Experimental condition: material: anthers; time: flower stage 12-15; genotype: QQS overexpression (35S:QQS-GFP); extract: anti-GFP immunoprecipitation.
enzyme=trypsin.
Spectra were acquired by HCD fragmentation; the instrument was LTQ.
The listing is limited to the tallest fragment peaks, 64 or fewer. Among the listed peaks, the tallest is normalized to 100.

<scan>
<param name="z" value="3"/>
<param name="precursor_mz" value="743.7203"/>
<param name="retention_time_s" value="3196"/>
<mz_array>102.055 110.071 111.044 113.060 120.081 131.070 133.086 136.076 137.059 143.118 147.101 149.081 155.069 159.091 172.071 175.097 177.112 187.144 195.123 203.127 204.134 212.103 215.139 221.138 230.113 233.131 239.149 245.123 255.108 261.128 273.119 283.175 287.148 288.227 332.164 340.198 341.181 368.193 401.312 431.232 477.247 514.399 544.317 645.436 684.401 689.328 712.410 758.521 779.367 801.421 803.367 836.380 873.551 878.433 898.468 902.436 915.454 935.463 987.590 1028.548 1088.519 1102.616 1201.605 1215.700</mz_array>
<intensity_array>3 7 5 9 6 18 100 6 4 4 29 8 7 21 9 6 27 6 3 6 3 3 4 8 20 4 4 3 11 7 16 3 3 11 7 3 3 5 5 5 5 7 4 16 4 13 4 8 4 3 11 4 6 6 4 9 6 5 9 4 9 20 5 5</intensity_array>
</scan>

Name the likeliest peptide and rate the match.
- M[+15.9949]LAVLEQNILWVNPDC[+57.0215]GLK | very high, 99%

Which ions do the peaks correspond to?
102.055 is immonium E | 159.091 is immonium W | 233.131 is a(2) | 261.128 is b(2) | 332.164 is b(3) | 431.232 is b(4) | 477.247 is y(4) | 544.317 is b(5) | 689.328 is y(6) | 801.421 is b(7) | 803.367 is y(7) | 902.436 is y(8) | 915.454 is b(8) | 1028.548 is b(9) | 1088.519 is y(9) | 1201.605 is y(10)

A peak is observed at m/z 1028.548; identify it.
At m/z 1028.548 the ion is b(9), which denotes the first 9 residues (MLAVLEQNI), charge 1+.

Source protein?
5-methyltetrahydropteroyltriglutamate--homocysteine methyltransferase 1 (MS1, O50008), residues 718 to 736; it is shared, with other genes numbering 4.

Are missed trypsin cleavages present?
There are none.